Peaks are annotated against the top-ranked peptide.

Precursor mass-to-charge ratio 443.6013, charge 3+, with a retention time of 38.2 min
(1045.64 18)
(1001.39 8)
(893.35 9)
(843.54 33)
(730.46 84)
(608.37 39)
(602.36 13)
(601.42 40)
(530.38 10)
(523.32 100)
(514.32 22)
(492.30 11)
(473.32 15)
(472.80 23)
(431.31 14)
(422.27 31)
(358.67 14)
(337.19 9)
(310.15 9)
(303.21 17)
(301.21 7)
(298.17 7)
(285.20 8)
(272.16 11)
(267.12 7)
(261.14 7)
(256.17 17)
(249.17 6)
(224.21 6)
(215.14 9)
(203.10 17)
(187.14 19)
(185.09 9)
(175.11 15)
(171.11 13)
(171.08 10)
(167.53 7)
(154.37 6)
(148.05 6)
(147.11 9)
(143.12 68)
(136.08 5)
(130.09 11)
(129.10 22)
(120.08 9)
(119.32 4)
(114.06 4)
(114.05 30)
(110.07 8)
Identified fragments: 114.05 b1, 129.10 y1-H2O, 130.09 y1-NH3, 143.12 internal-GI-CO, 147.11 y1, 171.08 b2, 171.11 internal-GI, 175.11 internal-TT-CO, 185.09 internal-TT-H2O, 187.14 internal-IT-CO, 203.10 internal-TT, 215.14 internal-IT, 256.17 a3, 272.16 internal-GIT, 285.20 y2-H2O, 301.21 y5++, 303.21 y2, 422.27 y7++, 431.31 y3, 472.80 y8++, 514.32 y9-H2O++, 523.32 y9++, 530.38 y4, 601.42 y5, 608.37 y11++, 730.46 y6, 843.54 y7, 1045.64 y9
First choice: [Acetyl]-AGITTIEAVKRK (99%)
Formula: C58H105N17O18
Precursor mass error: -0.2 ppm
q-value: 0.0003
Residues whose order the peaks leave open: none

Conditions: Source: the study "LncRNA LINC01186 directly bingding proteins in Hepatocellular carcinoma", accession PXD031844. The sample derives from Homo sapiens. The study asks which proteins bind the long noncoding RNA LINC01186 (SALIS), which promotes hepatocellular carcinoma. In vitro-transcribed full-length LINC01186 RNA and a control EGFP RNA were used to pull down proteins from HepG2 cell lysate, and the bound proteins were identified by LC-MS/MS. RNA pulldown from HepG2 lysate with biotinylated LINC01186 or EGFP RNA; SDS-PAGE, Coomassie staining, in-gel trypsin digestion, ZipTip C18 cleanup; LC-MS/MS on Orbitrap Fusion; Proteome Discoverer 2.1 search. Digestion was done with trypsin. For these measurements the instrument was Orbitrap Fusion and fragmentation was done by HCD.